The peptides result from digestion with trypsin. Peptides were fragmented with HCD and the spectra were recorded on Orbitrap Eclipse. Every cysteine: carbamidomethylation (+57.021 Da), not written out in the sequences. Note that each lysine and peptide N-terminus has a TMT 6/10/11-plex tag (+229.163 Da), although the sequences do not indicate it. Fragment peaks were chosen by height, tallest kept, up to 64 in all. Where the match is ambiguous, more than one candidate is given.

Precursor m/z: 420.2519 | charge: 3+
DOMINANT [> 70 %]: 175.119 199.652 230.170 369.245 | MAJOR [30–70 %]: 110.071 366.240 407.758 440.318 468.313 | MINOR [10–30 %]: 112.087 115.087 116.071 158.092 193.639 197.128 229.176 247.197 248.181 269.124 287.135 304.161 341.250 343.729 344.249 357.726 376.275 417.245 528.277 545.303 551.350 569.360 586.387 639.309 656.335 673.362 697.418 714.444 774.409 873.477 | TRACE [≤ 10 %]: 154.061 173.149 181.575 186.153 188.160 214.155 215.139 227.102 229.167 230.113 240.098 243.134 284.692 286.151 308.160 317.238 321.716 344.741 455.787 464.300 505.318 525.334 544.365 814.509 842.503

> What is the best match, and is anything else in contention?
RVTQQLER - confident, 99%

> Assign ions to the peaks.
{"imm(R-17)": 112.087, "y1-17": 158.092, "y1": 175.119, "b1^2": 193.639, "cleaved tag": 230.170, "b3-18^2": 284.692, "y2-18": 286.151, "y2-17": 287.135, "y2": 304.161, "b4^2": 357.726, "y3": 417.245, "b2-17": 468.313, "y4-17": 528.277, "y4": 545.303, "b3-17": 569.360, "b3": 586.387, "y5-17": 656.335, "y5": 673.362, "b4-17": 697.418, "b4": 714.444, "y6": 774.409, "a5": 814.509, "b5": 842.503, "y7": 873.477}

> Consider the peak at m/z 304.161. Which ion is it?
m/z 304.161 represents y2, namely the last 2 residues (ER), charge 1+.

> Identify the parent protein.
Charged multivesicular body protein 6 (Chmp6, P0C0A3), residues 36 to 43.

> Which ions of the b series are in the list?
b1, b3, b4 and b5.